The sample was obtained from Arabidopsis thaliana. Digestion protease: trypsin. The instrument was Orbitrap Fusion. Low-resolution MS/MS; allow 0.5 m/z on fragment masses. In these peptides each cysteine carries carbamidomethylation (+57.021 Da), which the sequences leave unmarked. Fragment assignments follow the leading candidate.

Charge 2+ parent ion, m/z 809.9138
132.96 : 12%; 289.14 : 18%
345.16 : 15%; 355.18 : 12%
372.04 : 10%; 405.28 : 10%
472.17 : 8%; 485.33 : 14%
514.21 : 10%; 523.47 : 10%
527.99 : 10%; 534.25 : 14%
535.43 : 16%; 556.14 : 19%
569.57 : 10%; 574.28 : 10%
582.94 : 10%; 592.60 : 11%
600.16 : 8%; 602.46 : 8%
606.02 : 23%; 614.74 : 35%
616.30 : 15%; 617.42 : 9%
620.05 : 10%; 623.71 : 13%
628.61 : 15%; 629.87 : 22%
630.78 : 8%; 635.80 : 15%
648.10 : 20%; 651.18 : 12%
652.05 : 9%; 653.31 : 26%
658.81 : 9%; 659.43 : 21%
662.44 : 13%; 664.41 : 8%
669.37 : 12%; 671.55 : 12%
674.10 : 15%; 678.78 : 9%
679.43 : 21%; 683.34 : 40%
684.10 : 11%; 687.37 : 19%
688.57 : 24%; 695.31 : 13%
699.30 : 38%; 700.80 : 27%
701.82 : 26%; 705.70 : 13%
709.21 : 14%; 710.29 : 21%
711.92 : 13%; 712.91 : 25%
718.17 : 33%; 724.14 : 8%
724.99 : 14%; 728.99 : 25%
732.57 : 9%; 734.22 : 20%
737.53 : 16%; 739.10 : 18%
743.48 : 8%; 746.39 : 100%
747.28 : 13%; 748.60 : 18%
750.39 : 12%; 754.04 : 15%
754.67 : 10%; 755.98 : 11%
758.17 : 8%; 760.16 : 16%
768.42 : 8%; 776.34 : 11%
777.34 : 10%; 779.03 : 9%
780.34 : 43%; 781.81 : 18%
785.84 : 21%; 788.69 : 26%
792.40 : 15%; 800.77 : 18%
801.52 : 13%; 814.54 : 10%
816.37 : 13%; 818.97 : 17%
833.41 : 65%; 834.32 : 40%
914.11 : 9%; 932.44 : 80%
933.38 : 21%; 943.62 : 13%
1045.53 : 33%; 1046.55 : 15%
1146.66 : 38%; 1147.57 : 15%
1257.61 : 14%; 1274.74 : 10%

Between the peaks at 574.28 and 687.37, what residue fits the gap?
Taking the difference yields 113.09, in agreement with leucine or isoleucine (L/I), residue mass 113.08.

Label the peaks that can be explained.
405.28 (y4), 534.25 (y5), 662.44 (y6), 776.34 (y7), 833.41 (y8), 932.44 (y9), 1045.53 (y10), 523.47 (y10++), 1146.66 (y11), 1274.74 (y12), 718.17 (y13++), 345.16 (b3), 574.28 (b5), 687.37 (b6), 556.14 (b5-H2O), 669.37 (b6-H2O), 768.42 (b7-H2O), 659.43 (a6), 800.77 (prec-H2O++), 834.32 (y8 iso1), 933.38 (y9 iso1), 1046.55 (y10 iso1), 1147.57 (y11 iso1)

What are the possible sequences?
LACQTIVGNKENSGK
How sure: 99%
Lower-ranked matches: nothing close

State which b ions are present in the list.
b3, b5 and b6.

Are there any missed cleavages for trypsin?
Yes, 1; the enzyme did not cut after K10.

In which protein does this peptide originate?
2Fe-2S ferredoxin-like superfamily protein (At4g32590, F4JUE0), residues 148 to 162 (shared; other genes: 1).